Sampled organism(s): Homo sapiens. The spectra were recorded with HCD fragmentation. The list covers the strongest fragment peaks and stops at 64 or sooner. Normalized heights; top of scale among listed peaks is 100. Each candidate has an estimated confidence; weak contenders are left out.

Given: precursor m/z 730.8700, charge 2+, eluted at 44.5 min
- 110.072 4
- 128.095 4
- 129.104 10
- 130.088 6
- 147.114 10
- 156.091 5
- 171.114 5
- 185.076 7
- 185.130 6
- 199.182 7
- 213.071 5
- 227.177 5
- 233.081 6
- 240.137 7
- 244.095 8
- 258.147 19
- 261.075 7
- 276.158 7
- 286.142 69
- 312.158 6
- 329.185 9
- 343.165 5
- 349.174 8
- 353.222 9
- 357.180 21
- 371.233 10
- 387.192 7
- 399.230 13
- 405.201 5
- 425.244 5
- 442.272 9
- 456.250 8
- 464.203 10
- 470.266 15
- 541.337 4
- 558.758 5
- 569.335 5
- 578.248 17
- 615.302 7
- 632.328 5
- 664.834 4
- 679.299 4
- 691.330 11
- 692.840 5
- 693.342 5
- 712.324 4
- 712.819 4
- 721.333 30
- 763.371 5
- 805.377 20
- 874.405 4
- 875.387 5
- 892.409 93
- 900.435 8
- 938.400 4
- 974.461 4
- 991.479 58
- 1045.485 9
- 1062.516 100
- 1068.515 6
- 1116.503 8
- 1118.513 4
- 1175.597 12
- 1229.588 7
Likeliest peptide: GDLIAVSNLNDSDK
How sure: firm, 99%
Precursor error: +6.8 ppm
Explained intensity: 69%
Cleavages seen: 10 of 13
Protein match: Gasdermin-E (GSDME, O60443)
Taxon: Homo sapiens
Order taken from the database: G1-L3, S12-D13
Ion assignments: [(1062.516, "y10"), (892.409, "y8"), (286.142, "b3"), (991.479, "y9"), (805.377, "y7"), (258.147, "a3"), (578.248, "y5"), (470.266, "b5"), (399.230, "b4"), (1175.597, "y11"), (691.330, "y6"), (147.114, "y1"), (129.104, "y1-H2O"), (371.233, "a4"), (464.203, "y4"), (442.272, "a5"), (1045.485, "y10-NH3"), (349.174, "y3"), (199.182, "internal LI-CO"), (130.088, "y1-NH3"), (185.130, "internal IA"), (875.387, "y8-NH3"), (227.177, "internal LI"), (569.335, "b6"), (171.114, "internal AV"), (343.165, "internal LND"), (541.337, "a6"), (874.405, "y8-H2O")]